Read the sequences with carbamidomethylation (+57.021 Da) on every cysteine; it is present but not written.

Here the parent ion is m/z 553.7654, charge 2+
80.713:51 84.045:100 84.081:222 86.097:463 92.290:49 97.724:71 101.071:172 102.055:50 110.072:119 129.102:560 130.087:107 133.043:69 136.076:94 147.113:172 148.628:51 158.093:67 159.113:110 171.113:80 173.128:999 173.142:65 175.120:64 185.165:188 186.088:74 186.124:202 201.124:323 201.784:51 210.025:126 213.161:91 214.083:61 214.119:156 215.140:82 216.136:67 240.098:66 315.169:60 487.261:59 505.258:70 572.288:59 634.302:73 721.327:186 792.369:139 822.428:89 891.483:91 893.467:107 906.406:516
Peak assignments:
173.128: a2
906.406: y8
201.124: b2
721.327: y6
792.369: y7
84.045: Imm-E-H2O
634.302: y5
505.258: y4
133.043: Imm-C(cam)
158.093: y1-NH3
175.120: y1
315.169: b3
102.055: Imm-E
Interpretation: TVNASECVAR
Conf.: 0.99
Molecular formula: C43H75N15O17S; Theoretical neutral mass: 1105.5186 Da; Mass error: -2.1 ppm; Matched intensity: 41%; Bonds covered: 6 of 9; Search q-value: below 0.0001; Order taken from the database: T1-V2, C7-A9

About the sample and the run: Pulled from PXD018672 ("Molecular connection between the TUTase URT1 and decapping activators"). This one is from Arabidopsis thaliana. Protease used: trypsin.